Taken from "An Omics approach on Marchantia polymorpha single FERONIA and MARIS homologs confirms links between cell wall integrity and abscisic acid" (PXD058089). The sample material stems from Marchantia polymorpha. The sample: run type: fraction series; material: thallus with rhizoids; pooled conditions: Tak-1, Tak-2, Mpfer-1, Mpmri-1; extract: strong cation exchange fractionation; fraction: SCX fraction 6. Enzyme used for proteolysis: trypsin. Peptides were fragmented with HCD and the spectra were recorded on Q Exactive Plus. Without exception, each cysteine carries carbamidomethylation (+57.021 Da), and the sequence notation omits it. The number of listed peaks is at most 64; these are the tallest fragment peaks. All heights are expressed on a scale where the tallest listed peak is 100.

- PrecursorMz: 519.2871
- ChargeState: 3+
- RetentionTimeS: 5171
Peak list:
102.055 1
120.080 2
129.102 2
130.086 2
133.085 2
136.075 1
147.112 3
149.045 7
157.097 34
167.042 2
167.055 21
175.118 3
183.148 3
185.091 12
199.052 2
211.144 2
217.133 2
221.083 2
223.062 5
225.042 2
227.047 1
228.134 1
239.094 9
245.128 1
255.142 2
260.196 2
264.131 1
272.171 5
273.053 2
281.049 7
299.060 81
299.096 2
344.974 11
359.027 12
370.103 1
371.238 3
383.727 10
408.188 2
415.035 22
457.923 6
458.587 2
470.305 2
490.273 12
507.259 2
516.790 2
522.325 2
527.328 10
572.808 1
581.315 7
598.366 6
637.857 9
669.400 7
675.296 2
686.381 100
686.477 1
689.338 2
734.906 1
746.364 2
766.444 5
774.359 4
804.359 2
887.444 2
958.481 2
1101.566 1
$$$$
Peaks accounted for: y1 at 175.12, y2 at 272.17, y3 at 371.24, y4 at 470.31, y5 at 527.33, y6 at 598.37, y7 at 669.40, y10++ at 516.79, y11++ at 581.32, y12++ at 637.86, y13++ at 686.38, y13+++ at 457.92, y14++ at 734.91, y14+++ at 490.27, b2 at 185.09, b6 at 675.30, b7 at 774.36, b8 at 887.44, b9 at 958.48, y2-NH3 at 255.14, b3-H2O at 264.13, a2 at 157.10, a7 at 746.36, int(PI-CO) at 183.15, int(PI) at 211.14, int(AGV) at 228.13, E immonium at 102.06
Peptide: SPPIEEVIAAGVVPR plus a sodium ion in place of a proton (+21.982 Da), site not determined
How sure: 0.90
Competing matches: none